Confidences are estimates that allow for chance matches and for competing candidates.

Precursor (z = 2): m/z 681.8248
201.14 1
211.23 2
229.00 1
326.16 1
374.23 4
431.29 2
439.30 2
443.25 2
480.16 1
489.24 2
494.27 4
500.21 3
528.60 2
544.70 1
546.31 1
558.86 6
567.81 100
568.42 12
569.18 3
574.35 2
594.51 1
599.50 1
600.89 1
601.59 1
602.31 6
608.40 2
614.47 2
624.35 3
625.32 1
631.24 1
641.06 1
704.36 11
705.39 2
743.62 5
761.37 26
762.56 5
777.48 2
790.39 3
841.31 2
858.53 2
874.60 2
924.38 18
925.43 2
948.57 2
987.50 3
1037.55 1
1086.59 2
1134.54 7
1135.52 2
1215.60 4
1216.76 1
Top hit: DIPLYGPSKDEE
ID confidence: very high
Molecular formula: C60H91N13O23
Calculated mass: 1361.6351 Da
Bonds covered: 7 of 11
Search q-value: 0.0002
Source protein: Cell wall biosynthesis/cell cycle regulator smi1 (smi1, O14362)
Species: Schizosaccharomyces pombe
Order not fixed by the main ion series: P3-L4, P7-D10
Annotation: 374.23 is y3-H2O+; 439.30 is b4+; 558.86 is y10-H2O++; 567.81 is y10++; 602.31 is b5+; 608.40 is b11++; 624.35 is y11++; 704.36 is y6+; 705.39 is y6+ isotope; 761.37 is y7+; 762.56 is y7+ isotope; 924.38 is y8+; 925.43 is y8+ isotope; 1086.59 is b10+; 1134.54 is y10+; 1135.52 is y10+ isotope; 1215.60 is b11+; 1216.76 is b11+ isotope

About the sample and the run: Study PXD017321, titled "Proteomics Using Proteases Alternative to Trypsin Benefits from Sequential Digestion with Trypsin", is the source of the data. Material from Schizosaccharomyces pombe OY26 was analysed. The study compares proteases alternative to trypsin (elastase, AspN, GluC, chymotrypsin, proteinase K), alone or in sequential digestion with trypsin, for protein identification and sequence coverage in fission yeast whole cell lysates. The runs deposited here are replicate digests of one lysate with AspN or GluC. Recorded for this sample: strain: oy26; material: whole cell lysate; extract: in-gel digest with GluC. Proteolysis: Glu-C. Which instrument and fragmentation? LTQ Orbitrap Elite and CID. Fragment tolerance: 0.5 m/z.